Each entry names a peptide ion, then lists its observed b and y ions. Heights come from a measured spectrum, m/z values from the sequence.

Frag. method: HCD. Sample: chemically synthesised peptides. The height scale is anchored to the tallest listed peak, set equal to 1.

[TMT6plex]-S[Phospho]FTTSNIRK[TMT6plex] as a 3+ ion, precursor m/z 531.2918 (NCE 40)
[
376.276   1.000 (y1)
598.353   0.470 (y8^2)
524.819   0.340 (y7^2)
474.295   0.240 (y6^2)
323.234   0.190 (y3^2)
397.169   0.180 (b1)
423.772   0.160 (y5^2)
608.800   0.090 (b8^2)
380.256   0.080 (y4^2)
266.692   0.050 (y2^2)
947.407   0.040 (b6)
846.536   0.030 (y5)
947.584   0.030 (y6)
1048.631   0.020 (y7)
]

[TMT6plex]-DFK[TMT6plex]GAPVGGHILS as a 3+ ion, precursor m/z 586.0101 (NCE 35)
[
644.377   1.000 (b9^2)
110.071   0.350 (imm. H)
489.295   0.170 (b5^2)
712.906   0.150 (b10^2)
615.866   0.120 (b8^2)
587.355   0.070 (b7^2)
537.821   0.020 (b6^2)
219.134   0.010 (y2)
345.197   0.010 (b1)
453.776   0.010 (b4^2)
977.582   0.010 (b5)
]

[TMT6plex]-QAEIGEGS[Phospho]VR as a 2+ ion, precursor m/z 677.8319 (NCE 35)
[
175.119   1.000 (y1)
558.308   0.750 (b3)
274.187   0.720 (y2)
358.229   0.620 (b1)
857.457   0.520 (b6)
671.393   0.410 (b4)
728.414   0.280 (b5)
429.266   0.200 (b2)
914.478   0.110 (b7)
]

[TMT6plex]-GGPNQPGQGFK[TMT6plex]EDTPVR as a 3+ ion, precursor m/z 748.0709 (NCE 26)
[
885.962   1.000 (b13^2)
472.288   0.680 (y4)
780.420   0.140 (b6)
683.367   0.130 (b5)
175.119   0.100 (y1)
1034.547   0.100 (b16^2)
828.449   0.080 (b12^2)
936.486   0.070 (b14^2)
371.240   0.040 (y3)
587.315   0.040 (y5)
344.213   0.030 (b2)
555.309   0.030 (b4)
639.356   0.030 (y9^2)
763.928   0.030 (b11^2)
950.000   0.030 (y15^2)
287.192   0.020 (b1)
965.500   0.020 (b8)
978.510   0.020 (y16^2)
610.845   0.010 (y8^2)
703.385   0.010 (y10^2)
844.452   0.010 (y13^2)
1277.705   0.010 (y9)
1559.838   0.010 (y12)
]

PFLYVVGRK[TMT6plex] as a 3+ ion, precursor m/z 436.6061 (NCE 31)
[
605.879   1.000 (y8^2)
532.345   0.960 (y7^2)
475.803   0.380 (y6^2)
245.128   0.150 (b2)
376.276   0.100 (y1)
394.271   0.080 (y5^2)
344.737   0.030 (y4^2)
358.213   0.030 (b3)
787.535   0.020 (y5)
950.598   0.020 (y6)
295.203   0.010 (y3^2)
589.398   0.010 (y3)
688.467   0.010 (y4)
]

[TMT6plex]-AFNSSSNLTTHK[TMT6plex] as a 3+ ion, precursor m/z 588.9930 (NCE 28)
[
513.335   1.000 (y2)
376.276   0.940 (y1)
614.382   0.880 (y3)
257.171   0.750 (y2^2)
715.430   0.720 (y4)
937.458   0.720 (b7)
307.695   0.500 (y3^2)
358.219   0.370 (y4^2)
1050.542   0.240 (b8)
823.415   0.190 (b6)
562.319   0.150 (b3)
649.351   0.150 (b4)
736.383   0.150 (b5)
414.761   0.140 (y5^2)
1252.637   0.120 (b10)
695.352   0.110 (b11^2)
1151.589   0.110 (b9)
515.298   0.100 (y7^2)
301.207   0.080 (b1)
]

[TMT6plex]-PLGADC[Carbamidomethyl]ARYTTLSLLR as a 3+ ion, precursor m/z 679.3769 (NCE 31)
[
677.369   1.000 (y11^2)
683.393   0.530 (b5)
874.964   0.400 (b14^2)
175.119   0.390 (y1)
931.506   0.370 (b15^2)
818.422   0.250 (b13^2)
966.562   0.170 (y8)
803.499   0.140 (y7)
798.912   0.130 (y14^2)
288.203   0.120 (y2)
535.784   0.120 (b8^2)
702.451   0.090 (y6)
440.307   0.080 (b2)
568.366   0.060 (b4)
597.354   0.060 (y10^2)
718.364   0.060 (b11^2)
488.319   0.050 (y4)
843.423   0.050 (b6)
855.454   0.050 (y15^2)
601.403   0.040 (y5)
497.328   0.030 (b3)
914.460   0.030 (b7)
301.205   0.020 (y5^2)
401.287   0.020 (y3)
561.835   0.020 (y9^2)
617.316   0.020 (b9^2)
]